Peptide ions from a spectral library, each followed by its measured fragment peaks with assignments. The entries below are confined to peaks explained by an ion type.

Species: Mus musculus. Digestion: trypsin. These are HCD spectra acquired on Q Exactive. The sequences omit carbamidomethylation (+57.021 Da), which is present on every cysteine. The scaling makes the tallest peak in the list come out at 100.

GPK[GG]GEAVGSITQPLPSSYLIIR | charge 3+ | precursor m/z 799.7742
183.149 [16] <int PL-CO>
211.144 [9] <int PL>
230.113 [13] <int TQ>
288.202 [3] <y2>
359.191 [4] <int GSIT>
397.219 [7] <b3>
440.220 [3] <b9-H2O++>
449.224 [4] <b9++>
474.779 [23] <y8++>
496.763 [3] <b10-H2O++>
547.283 [4] <b11-H2O++>
556.291 [8] <b11++>
579.851 [4] <y10++>
583.282 [8] <b5>
597.302 [3] <int PK[GG]GEA>
634.869 [5] <y11-H2O++>
654.319 [10] <b6>
696.361 [3] <int PK[GG]GEAV>
753.388 [19] <b7>
764.465 [6] <y6>
810.414 [5] <b8>
851.498 [7] <y7>
879.427 [8] <b9-H2O>
897.439 [16] <b9>
948.549 [95] <y8>
992.516 [4] <b10-H2O>
1010.525 [11] <b10>
1061.627 [7] <y9>
1093.568 [5] <b11-H2O>
1111.575 [6] <b11>
1158.686 [100] <y10>
1221.624 [3] <b12-H2O>
1239.632 [12] <b12>
1269.726 [4] <y11-NH3>
1286.749 [6] <y11>
1387.793 [7] <y12>
Confidence: probable
Alternative assignments: PGK[GG]GEAVGSITQPLPSSYLIIR (unlikely)

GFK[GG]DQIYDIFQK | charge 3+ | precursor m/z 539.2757
120.081 [58] <immonium F>
129.102 [23] <y1-H2O>
130.086 [9] <y1-NH3>
136.076 [100] <immonium Y>
147.113 [17] <y1>
177.102 [36] <a2>
205.097 [9] <b2>
244.093 [7] <int DQ>
257.161 [12] <y2-H2O>
258.144 [25] <y2-NH3>
275.171 [18] <y2>
276.134 [20] <int FQ>
279.097 [15] <int YD>
358.173 [9] <int K[GG]D>
392.182 [16] <int IYD>
422.240 [39] <y3>
447.235 [16] <b3>
486.230 [22] <int K[GG]DQ>
535.324 [33] <y4>
562.263 [9] <b4>
650.350 [53] <y5>
690.320 [33] <b5>
803.405 [13] <b6>
813.413 [67] <y6>
Confidence: confident

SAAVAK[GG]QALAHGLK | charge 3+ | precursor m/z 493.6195
110.071 [7] <immonium H>
129.102 [16] <y1-H2O>
131.082 [100] <a2>
143.118 [22] <int AV-CO>
147.113 [16] <y1>
159.076 [72] <b2>
171.112 [14] <int AV>
230.113 [34] <b3>
242.150 [7] <int AAV>
314.182 [9] <int AK[GG]>
317.218 [15] <y3>
442.243 [8] <int AK[GG]Q>
454.278 [13] <y4>
525.314 [18] <y5>
540.320 [23] <y9++>
567.326 [7] <y10-NH3++>
575.838 [48] <y10++>
625.372 [25] <y11++>
638.398 [17] <y6>
660.891 [39] <y12++>
696.408 [5] <y13++>
709.436 [22] <y7>
820.467 [10] <y8-NH3>
837.495 [24] <y8>
1150.666 [7] <y10>
Confidence: confident

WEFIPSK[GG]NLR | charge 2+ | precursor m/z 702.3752
102.055 [1] <immonium E>
120.081 [7] <immonium F>
159.091 [19] <immonium W>
175.118 [3] <y1>
277.117 [1] <int EF>
288.133 [11] <a2>
316.128 [61] <b2>
414.737 [17] <y6++>
463.197 [32] <b3>
811.433 [4] <y6-NH3>
828.467 [100] <y6>
941.555 [11] <y7>
1088.620 [27] <y8>
1217.651 [5] <y9>
Confidence: confident

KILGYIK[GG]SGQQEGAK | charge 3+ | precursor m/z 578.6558
129.102 [88] <y1-H2O>
130.086 [5] <y1-NH3>
136.075 [25] <immonium Y>
147.113 [15] <y1>
221.092 [4] <int GY>
275.171 [18] <y3>
334.177 [21] <int LGY>
355.269 [11] <b3>
447.259 [15] <int ILGY>
523.767 [18] <y9++>
532.273 [12] <y5>
547.358 [10] <a5>
572.983 [4] <precursor-NH3+++>
575.354 [27] <b5>
580.307 [12] <y10++>
660.333 [5] <y6>
660.445 [9] <a6>
688.437 [24] <b6>
717.352 [44] <y7>
746.893 [13] <y13++>
786.370 [4] <y8-H2O>
787.357 [4] <y8-NH3>
804.384 [100] <y8>
1046.522 [23] <y9>
1159.608 [4] <y10>
Confidence: confident